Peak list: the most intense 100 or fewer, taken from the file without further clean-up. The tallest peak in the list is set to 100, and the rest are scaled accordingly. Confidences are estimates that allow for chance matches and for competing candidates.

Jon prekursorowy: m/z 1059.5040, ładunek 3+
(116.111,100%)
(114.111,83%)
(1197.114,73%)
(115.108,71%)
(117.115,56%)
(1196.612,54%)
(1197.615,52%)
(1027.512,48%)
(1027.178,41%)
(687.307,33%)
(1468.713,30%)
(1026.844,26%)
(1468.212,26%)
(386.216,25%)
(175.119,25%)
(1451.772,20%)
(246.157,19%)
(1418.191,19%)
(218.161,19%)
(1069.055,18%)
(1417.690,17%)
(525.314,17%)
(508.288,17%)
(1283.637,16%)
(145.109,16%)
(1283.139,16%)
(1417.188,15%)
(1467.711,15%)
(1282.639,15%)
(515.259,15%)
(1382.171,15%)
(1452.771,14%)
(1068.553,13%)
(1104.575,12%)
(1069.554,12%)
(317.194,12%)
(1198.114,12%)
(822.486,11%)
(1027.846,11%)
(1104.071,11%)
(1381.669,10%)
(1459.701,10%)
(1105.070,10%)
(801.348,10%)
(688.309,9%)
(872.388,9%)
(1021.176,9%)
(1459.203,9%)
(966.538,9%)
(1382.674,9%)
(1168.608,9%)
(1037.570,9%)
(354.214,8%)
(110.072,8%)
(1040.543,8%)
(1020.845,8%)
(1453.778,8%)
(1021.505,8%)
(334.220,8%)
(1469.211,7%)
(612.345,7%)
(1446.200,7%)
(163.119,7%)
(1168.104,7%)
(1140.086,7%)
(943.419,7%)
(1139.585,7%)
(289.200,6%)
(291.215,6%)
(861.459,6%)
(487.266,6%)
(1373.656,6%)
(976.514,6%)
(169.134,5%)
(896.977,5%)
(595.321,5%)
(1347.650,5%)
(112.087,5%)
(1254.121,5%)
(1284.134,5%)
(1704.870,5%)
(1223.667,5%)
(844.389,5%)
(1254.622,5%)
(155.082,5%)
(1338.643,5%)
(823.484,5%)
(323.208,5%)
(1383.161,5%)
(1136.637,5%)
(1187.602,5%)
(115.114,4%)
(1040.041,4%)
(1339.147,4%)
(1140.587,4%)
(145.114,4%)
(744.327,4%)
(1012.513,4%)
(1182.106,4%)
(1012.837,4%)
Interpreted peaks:
y1 +R	175.119
y5	525.314
y6 +S	612.345
y8 +PL	822.486
y10 +GS	966.538
y11 +A	1037.570
y12 +V	1136.637
y13 +S	1223.667
y15 +PM	1451.772
y18 2+ +GGR	861.459
y19 2+ +A	896.977
y23 2+	1040.041
y24 2+ +G	1068.553
y25 2+ +A	1104.071
y26 2+ +A	1139.585
y27 2+ +G	1168.104
y28 2+ +G	1196.612
y29 2+ +D	1254.121
y30 2+ +G	1282.639
b1 +(itraq4)-T	246.157
b2 +A	317.194
y3-NH3	354.214
y5-NH3	508.288
y6-NH3	595.321
y18-NH3	1704.870
y28-H2O 2+	1187.602
y31-NH3 2+	1338.643
y32-H3PO4 2+	1381.669
y33-H3PO4 2+	1417.188
b3-H3PO4	386.216
b4-H3PO4	515.259
b6-H3PO4	687.307
b7-H3PO4	744.327
b8-H3PO4	801.348
b9-H3PO4	872.388
b10-H3PO4	943.419
a1	218.161
a2	289.200
precursor-H3PO4 3+	1026.844
internal PG	155.082
R-NH3 immonium	112.087
tag ion	145.109
reporter ion	114.111
reporter ion	115.108
reporter ion	115.114
reporter ion	116.111
reporter ion	117.115
b6-H3PO4 isotope	688.309
y8 isotope	823.484
precursor-H3PO4 3+ isotope	1027.178
precursor-H3PO4 3+ 2nd isotope	1027.512
precursor-H3PO4 3+ 3rd isotope	1027.846
y23 2+ isotope	1040.543
y24 2+ isotope	1069.055
y24 2+ 2nd isotope	1069.554
y25 2+ isotope	1104.575
y25 2+ 2nd isotope	1105.070
y26 2+ isotope	1140.086
y26 2+ 2nd isotope	1140.587
y27 2+ isotope	1168.608
y28 2+ isotope	1197.114
y28 2+ 2nd isotope	1197.615
y28 2+ 3rd isotope	1198.114
y29 2+ isotope	1254.622
y30 2+ isotope	1283.139
y30 2+ 2nd isotope	1283.637
y30 2+ 3rd isotope	1284.134
y31-NH3 2+ isotope	1339.147
y32-H3PO4 2+ isotope	1382.171
y32-H3PO4 2+ 2nd isotope	1382.674
y33-H3PO4 2+ isotope	1417.690
y33-H3PO4 2+ 2nd isotope	1418.191
y15 isotope	1452.771
y15 2nd isotope	1453.778
Potential peptides:
#1 (itraq4)-TAS(ph)EGDGGAAGGAGTAGGRPMSVAGSPLSPGPVR (confident, 99%)
Mods: an iTRAQ 4-plex tag on the N-terminus and phosphorylation on S3
Monoisotopic mass: 3175.4839 Da
Precursor error: +2.0 ppm
Protein's organism: Mus musculus
Observed mass: 3175.490 Da

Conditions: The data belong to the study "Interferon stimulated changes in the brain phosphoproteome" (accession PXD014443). The sample originates from Mus musculus. Sample details: material: primary astrocytes; extract: singly phosphorylated peptides; fraction: 2. Enzyme: trypsin. Note that the instrument was Q Exactive.